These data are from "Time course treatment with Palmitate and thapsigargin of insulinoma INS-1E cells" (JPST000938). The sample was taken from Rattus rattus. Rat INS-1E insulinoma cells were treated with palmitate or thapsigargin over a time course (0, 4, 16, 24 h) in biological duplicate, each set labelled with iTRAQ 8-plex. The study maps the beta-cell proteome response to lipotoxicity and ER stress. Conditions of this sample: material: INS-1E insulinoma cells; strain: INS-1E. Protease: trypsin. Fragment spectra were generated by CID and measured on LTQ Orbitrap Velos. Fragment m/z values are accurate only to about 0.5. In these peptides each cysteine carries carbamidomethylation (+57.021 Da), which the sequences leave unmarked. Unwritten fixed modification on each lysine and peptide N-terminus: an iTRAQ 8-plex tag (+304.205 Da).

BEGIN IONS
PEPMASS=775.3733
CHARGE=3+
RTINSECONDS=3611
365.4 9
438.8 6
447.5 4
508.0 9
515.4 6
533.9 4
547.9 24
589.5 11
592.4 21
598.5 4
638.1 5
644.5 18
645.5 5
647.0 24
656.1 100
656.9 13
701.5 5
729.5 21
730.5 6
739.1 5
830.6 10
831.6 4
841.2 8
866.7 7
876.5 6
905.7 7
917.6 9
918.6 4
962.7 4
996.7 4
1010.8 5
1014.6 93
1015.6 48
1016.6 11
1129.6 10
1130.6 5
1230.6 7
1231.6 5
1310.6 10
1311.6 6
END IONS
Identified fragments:
y4 515.4
y5 +E 644.5
y7 +AD 830.6
y8 +S 917.6
y9 +P 1014.6
y9 2+ 508.0
y10 +D 1129.6
y11 +T 1230.6
b3 +TAD 592.4
b4 +H 729.5
b4 2+ 365.4
b6 2+ +YW(+15.99) 547.9
b7 2+ +T 598.5
b8 +D 1310.6
b8 2+ 656.1
b12 2+ 841.2
b13 2+ +E 905.7
y9-H2O 996.7
b7-H2O 2+ 589.5
b8-H2O 2+ 647.0
b10-H2O 2+ 739.1
a4 701.5
y5 13C 645.5
b4 13C 730.5
y7 13C 831.6
y8 13C 918.6
y9 13C 1015.6
y10 13C 1130.6
y11 13C 1231.6
b8 13C 1311.6
Hits:
#1 TADHYW(+15.99)TDPSADELVQR (confidence 70%)
#2 none of these (confidence 30%)